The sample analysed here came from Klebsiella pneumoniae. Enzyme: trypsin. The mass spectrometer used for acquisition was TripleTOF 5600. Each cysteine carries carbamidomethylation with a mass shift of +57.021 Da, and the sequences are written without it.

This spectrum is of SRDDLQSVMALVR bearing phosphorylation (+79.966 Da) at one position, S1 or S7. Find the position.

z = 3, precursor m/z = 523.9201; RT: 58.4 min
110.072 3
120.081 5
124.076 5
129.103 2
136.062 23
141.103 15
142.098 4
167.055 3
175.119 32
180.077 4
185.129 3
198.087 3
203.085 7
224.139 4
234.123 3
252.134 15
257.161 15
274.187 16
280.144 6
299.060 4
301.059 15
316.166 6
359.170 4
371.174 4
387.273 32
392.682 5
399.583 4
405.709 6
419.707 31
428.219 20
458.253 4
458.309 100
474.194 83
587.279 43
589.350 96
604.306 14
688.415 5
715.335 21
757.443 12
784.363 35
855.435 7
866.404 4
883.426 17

The modification sits at S7, so the peptide is SRDDLQS[Phospho]VMALVR. b(4) at 474.194, b(5) at 587.279 and b(6) at 715.335 will fit S7 but will not fit S1.

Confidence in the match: firm, 99%
Assigned peaks: y(1) (175.119), int(AL) (185.129), int(MA) (203.085), y(2)-NH3 (257.161), y(2) (274.187), b(3) (359.170), y(3) (387.273), b(7)-H3PO4++ (392.682), y(4) (458.309), b(4) (474.194), b(5) (587.279), y(5) (589.350), y(6) (688.415), b(6) (715.335), y(7)-H3PO4 (757.443), b(7)-H3PO4 (784.363), b(8)-H3PO4 (883.426)